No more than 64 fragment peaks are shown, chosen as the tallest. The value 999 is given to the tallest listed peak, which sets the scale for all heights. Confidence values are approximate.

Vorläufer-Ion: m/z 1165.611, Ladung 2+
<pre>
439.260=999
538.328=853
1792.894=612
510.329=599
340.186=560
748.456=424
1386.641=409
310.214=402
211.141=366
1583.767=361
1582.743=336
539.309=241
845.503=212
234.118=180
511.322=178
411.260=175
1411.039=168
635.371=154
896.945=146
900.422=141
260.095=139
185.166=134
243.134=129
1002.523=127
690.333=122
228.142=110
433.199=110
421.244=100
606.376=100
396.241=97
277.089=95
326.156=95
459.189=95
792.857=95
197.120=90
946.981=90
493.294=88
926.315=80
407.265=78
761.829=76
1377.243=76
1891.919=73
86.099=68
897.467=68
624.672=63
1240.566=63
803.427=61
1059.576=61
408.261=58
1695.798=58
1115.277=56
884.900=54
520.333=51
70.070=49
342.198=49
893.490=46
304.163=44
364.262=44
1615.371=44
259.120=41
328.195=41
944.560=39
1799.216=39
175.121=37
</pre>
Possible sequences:
* VPIEVPLPVPLEEDIAWEER: 0.99
Formula: C108H168N24O33 | Calculated mass: 2329.2206 Da | Share of listed intensity explained: 74% | Bonds covered: 13 of 19 | Measured neutral mass: 2329.207 Da | Specificity: one end was not made by the enzyme
Annotation:
<pre>
439.260=999 (b4+)
538.328=853 (b5+)
1792.894=612 (y15+)
510.329=599 (a5+)
340.186=560 (int PIE)
748.456=424 (b7+)
1386.641=409 (y11+)
310.214=402 (b3+)
211.141=366 (int PI)
1583.767=361 (y13+ isotope)
1582.743=336 (y13+)
539.309=241 (?)
845.503=212 (b8+)
234.118=180 (?)
511.322=178 (?)
411.260=175 (a4+)
1411.039=168 (?)
635.371=154 (b6+)
896.945=146 (y15++)
900.422=141 (y7-H2O+)
260.095=139 (?)
185.166=134 (?)
243.134=129 (int IE)
1002.523=127 (y17-NH3++)
690.333=122 (y5+)
228.142=110 (?)
433.199=110 (y3+)
421.244=100 (b4-H2O+)
606.376=100 (?)
396.241=97 (?)
277.089=95 (?)
326.156=95 (?)
459.189=95 (?)
792.857=95 (?)
197.120=90 (b2+)
946.981=90 (?)
493.294=88 (?)
926.315=80 (?)
407.265=78 (int VPLP)
761.829=76 (?)
1377.243=76 (?)
1891.919=73 (y16+)
86.099=68 (imm L/I)
897.467=68 (?)
624.672=63 (?)
1240.566=63 (?)
803.427=61 (y6+)
1059.576=61 (?)
408.261=58 (?)
1695.798=58 (y14+)
1115.277=56 (?)
884.900=54 (?)
520.333=51 (b5-H2O+)
70.070=49 (?)
342.198=49 (int IEV)
893.490=46 (?)
304.163=44 (y2+)
364.262=44 (?)
1615.371=44 (?)
259.120=41 (?)
328.195=41 (?)
944.560=39 (b9+)
1799.216=39 (?)
175.121=37 (y1+)
</pre>

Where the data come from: The sample analysed here came from Apis mellifera. Recorded for this sample: material: sperm; time: adult male, 2-3 weeks after emergence; method: MudPIT, strong cation exchange then C18, Agilent QTOF. Proteins were proteolysed with trypsin.